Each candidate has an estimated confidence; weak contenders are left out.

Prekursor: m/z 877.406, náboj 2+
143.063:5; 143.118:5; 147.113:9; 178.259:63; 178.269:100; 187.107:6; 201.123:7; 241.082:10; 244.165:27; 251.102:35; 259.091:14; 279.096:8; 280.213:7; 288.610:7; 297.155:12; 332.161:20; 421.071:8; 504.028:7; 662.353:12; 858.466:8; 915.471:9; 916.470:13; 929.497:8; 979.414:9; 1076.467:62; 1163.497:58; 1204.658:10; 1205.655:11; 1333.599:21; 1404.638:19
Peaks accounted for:
mz,ion
979.414,y7
1076.467,y8
1163.497,y9
1333.599,y11
1404.638,y12
251.102,b2
332.161,b3-18
Proposed sequence: YSVAGLSPYSDYEFR
Certainty: 0.90
Next best: -
Chemical formula: C81H112N18O26 | Matched intensity: 38% | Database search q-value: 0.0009 | Protein: Receptor-type tyrosine-protein phosphatase delta (PTPRD, A0A8I5N5A8) | Protein positions: 375-389 | Order not fixed by the main ion series: Y1-S2, G5-L6, Y9-R15

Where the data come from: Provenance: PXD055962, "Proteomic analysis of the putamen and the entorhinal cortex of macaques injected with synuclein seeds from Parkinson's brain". The sample: organism: Papio (baboon). Protein digestion was performed with trypsin. Precursors were fragmented using HCD; instrument: Orbitrap Fusion Lumos.